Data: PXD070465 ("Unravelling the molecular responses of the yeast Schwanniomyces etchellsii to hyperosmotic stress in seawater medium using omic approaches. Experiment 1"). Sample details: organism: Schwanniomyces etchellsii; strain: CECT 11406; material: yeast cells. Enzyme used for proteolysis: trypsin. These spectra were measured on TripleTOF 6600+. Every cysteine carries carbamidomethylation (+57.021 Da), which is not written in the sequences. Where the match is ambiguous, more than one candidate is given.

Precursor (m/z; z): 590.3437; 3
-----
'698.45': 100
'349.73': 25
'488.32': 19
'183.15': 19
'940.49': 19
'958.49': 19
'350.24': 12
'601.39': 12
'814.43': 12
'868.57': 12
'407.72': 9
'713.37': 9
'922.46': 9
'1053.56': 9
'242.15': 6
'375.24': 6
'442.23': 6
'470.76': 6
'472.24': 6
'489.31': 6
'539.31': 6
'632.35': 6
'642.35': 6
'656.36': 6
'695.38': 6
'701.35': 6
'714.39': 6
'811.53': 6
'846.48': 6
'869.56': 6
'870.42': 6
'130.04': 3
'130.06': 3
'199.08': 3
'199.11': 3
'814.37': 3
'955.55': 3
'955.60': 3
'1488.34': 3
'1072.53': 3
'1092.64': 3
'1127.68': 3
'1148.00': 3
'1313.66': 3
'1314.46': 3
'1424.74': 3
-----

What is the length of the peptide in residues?
17 residues long.

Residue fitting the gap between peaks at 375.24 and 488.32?
The residue mass of leucine or isoleucine (L/I) is 113.08, which matches the gap of 113.08.

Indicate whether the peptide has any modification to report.
None to report.

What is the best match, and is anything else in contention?
1. TAIQDLATSGLPILSLR, near certain, 99%

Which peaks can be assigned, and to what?
m/z 349.73: y6^2
m/z 375.24: y3
m/z 488.32: y4
m/z 642.35: b6
m/z 695.38: b7-H2O
m/z 698.45: y6
m/z 713.37: b7
m/z 811.53: y7
m/z 814.43: b8
m/z 868.57: y8
m/z 940.49: b10-H2O
m/z 955.60: y9
m/z 958.49: b10
m/z 1053.56: b11-H2O
m/z 1127.68: y11

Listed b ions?
b6, b7, b8 and b10.

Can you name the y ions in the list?
y3, y4, y6, y7, y8, y9 and y11.

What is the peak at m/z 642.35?
m/z 642.35 = b6; the first 6 residues (TAIQDL), charge 1+.